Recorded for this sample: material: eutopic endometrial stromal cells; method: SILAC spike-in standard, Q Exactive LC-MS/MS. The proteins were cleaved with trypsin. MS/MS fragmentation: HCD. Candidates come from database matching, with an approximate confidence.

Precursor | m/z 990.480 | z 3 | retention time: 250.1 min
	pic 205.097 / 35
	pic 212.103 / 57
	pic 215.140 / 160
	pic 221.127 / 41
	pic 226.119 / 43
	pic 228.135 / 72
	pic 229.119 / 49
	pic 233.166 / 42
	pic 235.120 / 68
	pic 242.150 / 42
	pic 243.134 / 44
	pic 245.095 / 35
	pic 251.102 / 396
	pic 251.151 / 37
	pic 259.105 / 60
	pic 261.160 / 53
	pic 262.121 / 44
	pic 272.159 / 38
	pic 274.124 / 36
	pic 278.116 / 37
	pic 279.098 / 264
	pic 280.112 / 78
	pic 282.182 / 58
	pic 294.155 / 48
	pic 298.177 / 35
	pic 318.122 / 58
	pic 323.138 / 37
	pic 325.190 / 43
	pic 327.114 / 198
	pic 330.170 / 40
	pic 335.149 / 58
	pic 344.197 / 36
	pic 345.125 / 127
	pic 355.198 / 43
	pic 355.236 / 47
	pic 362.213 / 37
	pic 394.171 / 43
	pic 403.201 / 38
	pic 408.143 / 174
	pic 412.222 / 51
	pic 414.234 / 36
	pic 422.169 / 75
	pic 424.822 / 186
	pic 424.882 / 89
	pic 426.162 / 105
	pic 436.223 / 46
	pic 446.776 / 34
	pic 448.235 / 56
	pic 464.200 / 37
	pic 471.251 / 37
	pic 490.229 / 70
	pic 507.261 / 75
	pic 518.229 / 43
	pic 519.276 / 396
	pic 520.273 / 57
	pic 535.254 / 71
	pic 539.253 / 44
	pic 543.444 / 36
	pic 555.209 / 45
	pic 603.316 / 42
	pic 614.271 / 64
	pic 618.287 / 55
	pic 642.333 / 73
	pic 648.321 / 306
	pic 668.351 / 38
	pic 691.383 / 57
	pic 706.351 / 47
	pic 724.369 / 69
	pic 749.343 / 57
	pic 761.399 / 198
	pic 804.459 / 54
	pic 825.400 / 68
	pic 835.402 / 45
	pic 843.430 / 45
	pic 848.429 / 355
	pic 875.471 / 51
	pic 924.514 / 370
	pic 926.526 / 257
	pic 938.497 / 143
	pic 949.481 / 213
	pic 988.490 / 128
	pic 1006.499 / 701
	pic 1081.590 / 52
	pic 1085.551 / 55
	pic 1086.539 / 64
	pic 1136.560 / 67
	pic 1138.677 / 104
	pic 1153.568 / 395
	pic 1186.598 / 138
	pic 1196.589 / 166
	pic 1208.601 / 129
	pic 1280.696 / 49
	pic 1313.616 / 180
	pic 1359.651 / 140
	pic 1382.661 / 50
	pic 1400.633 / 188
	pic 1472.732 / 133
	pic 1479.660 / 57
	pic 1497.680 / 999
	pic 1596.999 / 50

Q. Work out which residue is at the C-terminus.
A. Arginine, i.e. R.

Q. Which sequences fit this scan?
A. GKDYFLTISGNYLPSC[+57.0215]FGTSLEALC[+57.0215]R
Match confidence: 99%

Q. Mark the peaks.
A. 205.097 int FG | 215.140 int LT | 233.166 int FL-28 | 243.134 int LE | 251.102 int DY-28 | 259.105 int SGN | 261.160 int FL | 274.124 int LC[+57.0215] | 278.116 int NY | 279.098 int DY | 298.177 int LPS | 318.122 y2-17 | 327.114 int PSC[+57.0215]-18 | 335.149 y2 | 345.125 int PSC[+57.0215] | 422.169 int SGNY | 448.235 y3 | 519.276 y4 | 539.253 int DYFL | 648.321 y5 | 706.351 b6-18 | 724.369 b6 | 749.343 y13^2+ | 761.399 y6 | 825.400 b7 | 848.429 y7 | 938.497 b8 | 949.481 y8 | 988.490 y9-18 | 1006.499 y9 | 1136.560 y10-17 | 1153.568 y10 | 1196.589 b11 | 1313.616 y11 | 1359.651 b12 | 1400.633 y12 | 1472.732 b13 | 1479.660 y13-18 | 1497.680 y13

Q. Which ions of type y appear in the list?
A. y2, y3, y4, y5, y6, y7, y8, y9, y10, y11, y12 and y13.

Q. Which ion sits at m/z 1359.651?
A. mz=1359.651; ion=b12; description=the first 12 residues (GKDYFLTISGNY), charge 1+

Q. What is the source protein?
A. Inositol polyphosphate 5-phosphatase OCRL (OCRL, Q01968), residues 664 to 689.

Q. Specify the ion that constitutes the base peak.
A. Ion: y13. m/z: 1497.680. Corresponds to the last 13 residues (PSCFGTSLEALCR), charge 1+.